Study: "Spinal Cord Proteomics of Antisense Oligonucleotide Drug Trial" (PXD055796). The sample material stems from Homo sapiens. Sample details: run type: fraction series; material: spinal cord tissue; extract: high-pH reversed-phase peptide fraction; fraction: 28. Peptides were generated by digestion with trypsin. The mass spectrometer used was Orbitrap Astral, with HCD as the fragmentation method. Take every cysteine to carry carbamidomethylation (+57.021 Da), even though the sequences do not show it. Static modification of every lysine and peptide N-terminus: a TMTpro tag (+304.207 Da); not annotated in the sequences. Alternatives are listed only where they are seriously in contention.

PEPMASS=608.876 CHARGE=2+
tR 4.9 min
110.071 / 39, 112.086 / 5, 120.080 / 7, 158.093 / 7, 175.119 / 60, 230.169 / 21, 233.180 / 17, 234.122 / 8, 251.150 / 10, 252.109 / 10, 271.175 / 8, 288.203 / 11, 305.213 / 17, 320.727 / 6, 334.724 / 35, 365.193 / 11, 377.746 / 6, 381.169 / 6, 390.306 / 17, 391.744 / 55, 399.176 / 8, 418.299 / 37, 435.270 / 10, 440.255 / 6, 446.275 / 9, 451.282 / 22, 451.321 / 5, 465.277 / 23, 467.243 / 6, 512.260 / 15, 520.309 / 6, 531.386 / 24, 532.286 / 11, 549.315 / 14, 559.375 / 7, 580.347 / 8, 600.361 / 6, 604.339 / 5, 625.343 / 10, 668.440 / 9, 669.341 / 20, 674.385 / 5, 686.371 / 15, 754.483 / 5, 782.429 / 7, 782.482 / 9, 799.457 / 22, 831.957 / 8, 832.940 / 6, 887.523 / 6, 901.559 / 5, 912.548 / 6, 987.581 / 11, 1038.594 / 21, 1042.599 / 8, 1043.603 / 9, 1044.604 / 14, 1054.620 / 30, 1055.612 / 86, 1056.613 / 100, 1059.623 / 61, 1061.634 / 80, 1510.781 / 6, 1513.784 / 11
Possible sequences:
* IIHNFIR, 99%
PTMs: only the fixed ones
Intensity explained: 41%
Bond coverage: 6 of 6
Protein match: LanC-like protein 2 (LANCL2, Q9NS86)
Protein's organism: Homo sapiens
Stretches of unproven order: none
Peak identities: 110.071 imm. H, 112.086 imm. R-NH3, 120.080 imm. F, 158.093 y1-NH3, 175.119 y1, 271.175 y2-NH3, 288.203 y2, 305.213 whole tag, 365.193 int. IHN, 390.306 a1, 391.744 b4^2, 399.176 int. HNF, 418.299 b1, 435.270 y3, 465.277 b5^2, 512.260 int. IHNF, 531.386 b2, 532.286 y4-NH3, 549.315 y4, 600.361 prec-NH3^2, 668.440 b3, 669.341 y5-NH3, 686.371 y5, 754.483 a4, 782.429 y6-NH3, 782.482 b4, 799.457 y6